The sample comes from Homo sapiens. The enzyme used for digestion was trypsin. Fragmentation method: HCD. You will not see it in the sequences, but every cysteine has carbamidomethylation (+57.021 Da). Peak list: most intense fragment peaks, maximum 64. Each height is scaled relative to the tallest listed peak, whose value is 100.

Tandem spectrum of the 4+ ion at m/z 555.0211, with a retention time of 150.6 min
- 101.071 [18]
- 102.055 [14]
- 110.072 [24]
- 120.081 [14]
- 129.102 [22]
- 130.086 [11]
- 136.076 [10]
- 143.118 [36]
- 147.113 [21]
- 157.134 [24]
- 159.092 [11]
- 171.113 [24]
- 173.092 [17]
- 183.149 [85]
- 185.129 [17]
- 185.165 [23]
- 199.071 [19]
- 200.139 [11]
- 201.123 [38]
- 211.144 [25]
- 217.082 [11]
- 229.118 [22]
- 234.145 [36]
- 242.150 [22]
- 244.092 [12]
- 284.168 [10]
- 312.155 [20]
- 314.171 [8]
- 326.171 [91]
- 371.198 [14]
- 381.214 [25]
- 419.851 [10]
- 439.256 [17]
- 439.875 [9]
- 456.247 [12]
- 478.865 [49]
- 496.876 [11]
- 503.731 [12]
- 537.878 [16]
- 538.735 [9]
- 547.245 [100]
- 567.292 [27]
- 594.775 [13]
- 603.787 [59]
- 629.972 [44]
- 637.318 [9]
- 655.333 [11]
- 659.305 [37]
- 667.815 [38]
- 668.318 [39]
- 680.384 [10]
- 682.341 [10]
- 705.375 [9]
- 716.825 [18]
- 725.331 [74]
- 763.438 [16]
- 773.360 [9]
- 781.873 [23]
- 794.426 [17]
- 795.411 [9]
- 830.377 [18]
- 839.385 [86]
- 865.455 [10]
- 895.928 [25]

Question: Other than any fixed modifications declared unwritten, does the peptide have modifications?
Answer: None.

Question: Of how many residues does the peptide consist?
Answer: Residue count: 19.

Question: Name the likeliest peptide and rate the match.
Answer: ESLPIDIDQLSGRDFCHSK, probability 99%

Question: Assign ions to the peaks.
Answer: imm Q 101.07; a1 102.06; imm H 110.07; imm F 120.08; y1-H2O 129.10; y1-NH3 130.09; y1 147.11; internal LP-CO 183.15; b2-H2O 199.07; internal SL 201.12; internal LP 211.14; b2 217.08; internal ID 229.12; y2 234.15; internal QL 242.15; internal DQ 244.09; b3-H2O 312.16; internal PID 326.17; internal LPID 439.26; y8^2+ 503.73; y9-NH3^2+ 538.74; y9^2+ 547.25; y10^2+ 603.79; y16^3+ 629.97; b6-H2O 637.32; b6 655.33; y11-NH3^2+ 659.31; y11^2+ 667.82; y11^2+ M+1 668.32; internal PIDIDQ 682.34; y12^2+ 725.33; y13-NH3^2+ 773.36; y13^2+ 781.87; y14-H2O^2+ 830.38; y14^2+ 839.39; y15^2+ 895.93

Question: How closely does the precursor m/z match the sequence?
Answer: Calculation gives m/z 555.0206, hence an error of +1.0 ppm.